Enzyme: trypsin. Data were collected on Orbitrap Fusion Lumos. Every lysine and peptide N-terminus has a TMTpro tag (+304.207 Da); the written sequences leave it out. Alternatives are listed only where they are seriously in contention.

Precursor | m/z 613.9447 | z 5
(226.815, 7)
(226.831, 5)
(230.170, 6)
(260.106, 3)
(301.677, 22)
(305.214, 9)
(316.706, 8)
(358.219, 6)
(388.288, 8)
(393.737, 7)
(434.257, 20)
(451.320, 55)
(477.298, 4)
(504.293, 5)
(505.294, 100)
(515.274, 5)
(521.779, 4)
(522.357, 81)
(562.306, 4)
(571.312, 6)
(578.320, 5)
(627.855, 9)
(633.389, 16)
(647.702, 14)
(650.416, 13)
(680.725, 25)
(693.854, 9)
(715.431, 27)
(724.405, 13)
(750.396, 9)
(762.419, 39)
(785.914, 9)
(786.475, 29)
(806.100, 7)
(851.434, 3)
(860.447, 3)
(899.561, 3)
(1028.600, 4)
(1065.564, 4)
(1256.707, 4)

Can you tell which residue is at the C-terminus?
Lysine (K)

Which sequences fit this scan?
EAPLAIELDHDKVMNMQAK (confident, 99%)

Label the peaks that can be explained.
ion	m/z
y1	451.32
y2	522.36
y3	650.42
b1	434.26
b2	505.29
b4	715.43
b5	786.48
b7	1028.60
b9	1256.71
b12+++	647.70
b13+++	680.73
b14+++	724.41
b15+++	762.42
b16+++	806.10
y3-NH3	633.39
a2	477.30
int MQ	260.11
intact tag	305.21

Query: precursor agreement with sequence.
The error is 0.0 ppm relative to the theoretical m/z of 613.9447.

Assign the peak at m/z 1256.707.
Ion b9 is the peak at m/z 1256.707: the first 9 residues (EAPLAIELD), charge 1+.